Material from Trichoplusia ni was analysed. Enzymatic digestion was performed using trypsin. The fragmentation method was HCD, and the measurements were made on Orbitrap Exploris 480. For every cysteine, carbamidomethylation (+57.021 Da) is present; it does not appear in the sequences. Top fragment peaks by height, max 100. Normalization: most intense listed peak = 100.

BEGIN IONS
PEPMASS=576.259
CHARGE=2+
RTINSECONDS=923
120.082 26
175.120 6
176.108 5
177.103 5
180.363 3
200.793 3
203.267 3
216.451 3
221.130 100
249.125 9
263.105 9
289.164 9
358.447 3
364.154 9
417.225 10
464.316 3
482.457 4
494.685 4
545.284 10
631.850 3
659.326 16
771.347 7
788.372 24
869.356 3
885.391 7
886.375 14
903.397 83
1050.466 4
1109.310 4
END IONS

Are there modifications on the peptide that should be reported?
No modifications to list.

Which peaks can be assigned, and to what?
y1	175.120
y2	289.164
y3	417.225
y4	545.284
y5	659.326
y6	788.372
y7	903.397
y8	1050.466
b2	249.125
b3	364.154
y6-NH3	771.347
y7-H2O	885.391
y7-NH3	886.375
a2	221.130
internal FD	263.105
immonium F	120.082

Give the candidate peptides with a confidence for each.
TFDENQQNR (prob. 99%)

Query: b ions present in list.
b2 and b3.

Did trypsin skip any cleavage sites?
None.